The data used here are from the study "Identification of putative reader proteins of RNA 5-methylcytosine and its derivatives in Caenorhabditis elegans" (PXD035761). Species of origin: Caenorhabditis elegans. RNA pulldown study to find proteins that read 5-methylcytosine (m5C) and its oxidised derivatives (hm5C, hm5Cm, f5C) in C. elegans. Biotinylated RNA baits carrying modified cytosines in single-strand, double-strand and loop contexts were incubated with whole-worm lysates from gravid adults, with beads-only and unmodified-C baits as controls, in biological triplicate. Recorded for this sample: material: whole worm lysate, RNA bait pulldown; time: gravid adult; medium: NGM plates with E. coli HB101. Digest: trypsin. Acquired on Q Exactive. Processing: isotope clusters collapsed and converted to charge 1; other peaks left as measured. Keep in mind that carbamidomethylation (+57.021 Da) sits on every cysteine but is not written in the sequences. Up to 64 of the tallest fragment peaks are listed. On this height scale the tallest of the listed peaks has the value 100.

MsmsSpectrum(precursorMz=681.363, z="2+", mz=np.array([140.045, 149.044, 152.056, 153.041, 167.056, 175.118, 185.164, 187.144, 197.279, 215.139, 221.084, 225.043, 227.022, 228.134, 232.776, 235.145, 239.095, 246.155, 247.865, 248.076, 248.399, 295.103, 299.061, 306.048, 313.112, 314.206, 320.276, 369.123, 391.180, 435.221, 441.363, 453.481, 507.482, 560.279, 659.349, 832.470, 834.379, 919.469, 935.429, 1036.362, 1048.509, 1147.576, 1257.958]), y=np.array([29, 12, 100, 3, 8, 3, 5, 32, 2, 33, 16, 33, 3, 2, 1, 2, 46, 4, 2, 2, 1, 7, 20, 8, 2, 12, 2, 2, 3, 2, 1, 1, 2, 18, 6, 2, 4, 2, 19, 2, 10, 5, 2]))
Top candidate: TLVITSENIDEK, strong, 90%
Protein's organism: Caenorhabditis elegans; Order not fixed by the main ion series: T1-L2, S6-I9, D10-K12
Explained peaks: 215.139 is b2, 187.144 is a2, 935.429 is y8, 314.206 is b3, 1048.509 is y9, 1147.576 is y10, 834.379 is y7, 391.180 is y3